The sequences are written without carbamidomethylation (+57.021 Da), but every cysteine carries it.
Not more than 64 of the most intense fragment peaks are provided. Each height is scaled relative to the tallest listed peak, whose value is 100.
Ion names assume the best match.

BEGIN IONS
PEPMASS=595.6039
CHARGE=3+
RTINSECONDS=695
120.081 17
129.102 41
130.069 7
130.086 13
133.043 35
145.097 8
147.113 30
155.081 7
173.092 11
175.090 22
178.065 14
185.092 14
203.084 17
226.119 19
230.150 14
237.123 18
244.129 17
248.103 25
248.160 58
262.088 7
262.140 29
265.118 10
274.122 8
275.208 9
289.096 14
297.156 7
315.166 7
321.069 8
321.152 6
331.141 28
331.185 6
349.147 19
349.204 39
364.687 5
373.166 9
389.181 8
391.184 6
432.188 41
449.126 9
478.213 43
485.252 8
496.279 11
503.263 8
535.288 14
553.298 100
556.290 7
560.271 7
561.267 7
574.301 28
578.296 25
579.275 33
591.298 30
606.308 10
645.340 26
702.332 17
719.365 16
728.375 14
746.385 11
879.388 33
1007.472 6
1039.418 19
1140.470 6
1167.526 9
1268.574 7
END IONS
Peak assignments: y1-H2O = 129.102 | y1-NH3 = 130.086 | imm(C(cam)) = 133.043 | y1 = 147.113 | y2-H2O = 244.129 | y2 = 262.140 | int(MAA) = 274.122 | int(AATA) = 315.166 | b3 = 331.185 | b8-H2O²⁺ = 364.687 | y3-H2O = 373.166 | y3 = 391.184 | int(CCQ) = 449.126 | y4 = 478.213 | b5-H2O = 485.252 | b5 = 503.263 | b6-H2O = 556.290 | b6 = 574.301 | y5 = 591.298 | b7 = 645.340 | y6-NH3 = 702.332 | y6 = 719.365 | b8-H2O = 728.375 | b8 = 746.385 | y7 = 879.388 | y8 = 1039.418 | y9 = 1140.470
Interpretation: KMAATAATCCQLSEDK
Reliability: almost certain
Alternative assignments: none found
Modifications: only the fixed ones
Formula: C70H121N21O27S3
Monoisotopic mass: 1783.7903 Da
Mass error: -0.2 ppm
Cleavages seen: 12 of 15
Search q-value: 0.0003
Species: Homo sapiens
Residues the ladder does not order: K1-A3, A4-T5

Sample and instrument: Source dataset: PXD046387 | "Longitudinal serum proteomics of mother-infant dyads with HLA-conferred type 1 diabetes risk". The sample material stems from Homo sapiens. Experimental condition: material: cord blood serum; clinical group: HLA-conferred type 1 diabetes risk; time: birth. Digestion enzyme: trypsin. Instrument: Q Exactive HF; fragmentation: HCD.